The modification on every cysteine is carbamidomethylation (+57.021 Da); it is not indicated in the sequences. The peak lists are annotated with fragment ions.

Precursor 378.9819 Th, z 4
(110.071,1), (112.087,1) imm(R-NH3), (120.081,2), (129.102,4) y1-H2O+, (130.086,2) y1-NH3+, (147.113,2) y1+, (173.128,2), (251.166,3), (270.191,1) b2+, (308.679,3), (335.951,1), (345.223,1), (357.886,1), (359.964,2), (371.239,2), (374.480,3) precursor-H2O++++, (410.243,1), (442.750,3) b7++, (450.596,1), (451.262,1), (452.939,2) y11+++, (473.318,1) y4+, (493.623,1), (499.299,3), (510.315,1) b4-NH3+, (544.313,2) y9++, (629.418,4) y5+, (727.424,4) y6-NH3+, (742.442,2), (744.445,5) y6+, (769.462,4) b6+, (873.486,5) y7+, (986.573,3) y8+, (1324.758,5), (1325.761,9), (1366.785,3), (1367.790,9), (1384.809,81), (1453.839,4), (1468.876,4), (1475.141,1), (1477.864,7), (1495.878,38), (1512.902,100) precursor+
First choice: RLRTLEDRGIRK (90%)
Formula: C63H117N25O18; Calculated monoisotopic mass: 1511.9008 Da; Cleavages seen: 9 of 11; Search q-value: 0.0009; Source protein: Nucleolar protein 58 (NOP58, Q9Y2X3); Neutral mass: 1511.898 Da

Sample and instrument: Sample source (organism): Homo sapiens. Detergent lysis, W6/32 anti-HLA class I immunoprecipitation, acid elution, reversed-phase prefractionation pooled into two fractions (odd/even), nano-UPLC-MS/MS on Orbitrap Fusion Lumos, unspecific cleavage, label-free. The sample: strain: Jurkat; material: cells; health: T-cell acute lymphoblastic leukemia; treatment: lysis with Triton X-100; dose: 0.113% (w/v); detergent concentration: high relative to critical micelle concentration; extract: HLA class I immunoprecipitation (W6/32); fraction: pooled odd fractions. No protease was added before measurement. Data were collected on Orbitrap Fusion Lumos.